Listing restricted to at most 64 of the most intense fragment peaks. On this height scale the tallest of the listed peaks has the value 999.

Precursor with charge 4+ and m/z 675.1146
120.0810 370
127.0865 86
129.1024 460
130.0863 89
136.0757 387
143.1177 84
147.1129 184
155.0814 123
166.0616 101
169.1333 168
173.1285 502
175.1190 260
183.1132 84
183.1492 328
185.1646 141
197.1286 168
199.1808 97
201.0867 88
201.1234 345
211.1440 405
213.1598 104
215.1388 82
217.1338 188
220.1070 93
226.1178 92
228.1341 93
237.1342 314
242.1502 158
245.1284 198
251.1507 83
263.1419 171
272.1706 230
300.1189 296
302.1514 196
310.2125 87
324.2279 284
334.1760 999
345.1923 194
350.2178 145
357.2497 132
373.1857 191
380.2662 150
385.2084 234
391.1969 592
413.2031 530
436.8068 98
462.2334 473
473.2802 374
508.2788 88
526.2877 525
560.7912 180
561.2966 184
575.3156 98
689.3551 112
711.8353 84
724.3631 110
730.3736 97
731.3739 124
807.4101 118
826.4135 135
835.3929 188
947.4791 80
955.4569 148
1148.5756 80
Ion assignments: y1 +R 175.1190, y3 +SE 391.1969, y4 +A 462.2334, y5 +L 575.3156, y6 +N 689.3551, y7 +H 826.4135, y8 +E 955.4569, y14²⁺ 835.3929, b2 +VH 237.1342, b3 +L 350.2178, y3-H2O 373.1857, y12-NH3²⁺ 711.8353, internal PVL 310.2125
Best candidate: VHLKPVLLQTEQEQVEHNLASER
Estimated confidence: fairly confident
Alternatives: -
PTMs: none
Monoisotopic mass: 2696.4246 Da
Matched intensity: 21%
Protein match: Acetyl-coenzyme A thioesterase (Acot12, Q9DBK0)
Location: 122-144
Order not shown by the fragments: V1-H2, K4-Q9, T10-V15, S21-E22

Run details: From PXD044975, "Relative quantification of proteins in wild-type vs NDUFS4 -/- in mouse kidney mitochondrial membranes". Organism: Mus musculus. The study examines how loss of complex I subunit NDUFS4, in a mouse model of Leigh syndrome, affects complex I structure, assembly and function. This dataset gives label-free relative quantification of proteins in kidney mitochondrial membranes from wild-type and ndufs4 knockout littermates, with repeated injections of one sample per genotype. Enzyme: trypsin. Which instrument and fragmentation? Q Exactive HF and HCD.